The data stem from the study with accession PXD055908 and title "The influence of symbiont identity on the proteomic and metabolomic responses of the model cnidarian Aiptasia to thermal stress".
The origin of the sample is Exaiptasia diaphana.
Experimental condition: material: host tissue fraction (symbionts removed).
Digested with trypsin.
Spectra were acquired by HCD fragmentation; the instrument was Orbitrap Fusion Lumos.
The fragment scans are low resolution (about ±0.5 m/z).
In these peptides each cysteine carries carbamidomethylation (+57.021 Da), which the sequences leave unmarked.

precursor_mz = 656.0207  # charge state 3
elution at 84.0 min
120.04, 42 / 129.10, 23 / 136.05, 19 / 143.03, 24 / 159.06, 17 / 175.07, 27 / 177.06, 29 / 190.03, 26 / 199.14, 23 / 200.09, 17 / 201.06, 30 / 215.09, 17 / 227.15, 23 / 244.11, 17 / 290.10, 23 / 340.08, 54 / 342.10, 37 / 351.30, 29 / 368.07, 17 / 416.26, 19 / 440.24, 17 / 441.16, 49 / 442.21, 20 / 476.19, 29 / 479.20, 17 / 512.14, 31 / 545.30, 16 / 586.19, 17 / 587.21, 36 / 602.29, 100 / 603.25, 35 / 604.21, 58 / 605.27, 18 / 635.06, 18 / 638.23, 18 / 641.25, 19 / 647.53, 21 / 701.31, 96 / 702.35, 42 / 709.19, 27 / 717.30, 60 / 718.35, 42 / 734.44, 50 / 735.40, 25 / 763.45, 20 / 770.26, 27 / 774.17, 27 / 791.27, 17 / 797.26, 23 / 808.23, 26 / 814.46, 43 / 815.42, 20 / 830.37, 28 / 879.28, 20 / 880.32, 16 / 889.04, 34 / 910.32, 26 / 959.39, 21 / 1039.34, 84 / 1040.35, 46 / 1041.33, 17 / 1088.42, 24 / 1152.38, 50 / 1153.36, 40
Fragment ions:
175.07  y_1+
416.26  y_3+
545.30  y_4+
602.29  y_5+
701.31  y_6+
351.30  y_6++
814.46  y_7+
479.20  y_12+++
889.04  y_15++
190.03  b_1+
797.26  b_6+
910.32  b_7+
1039.34  b_8+
1152.38  b_9+
603.25  y_5+ M+1
702.35  y_6+ M+1
815.42  y_7+ M+1
1040.35  b_8+ M+1
1153.36  b_9+ M+1
Ranked matches:
#1 [+42.0106]-M[+15.9949]NVQHEIELLVGELKR (firm, 99%)
Modifications: acetylation on the N-terminus and oxidation on M1; Precursor mass error: +2.5 ppm; Share of listed intensity explained: 39%; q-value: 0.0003; Species: Exaiptasia diaphana; Precursor neutral mass: 1965.040 Da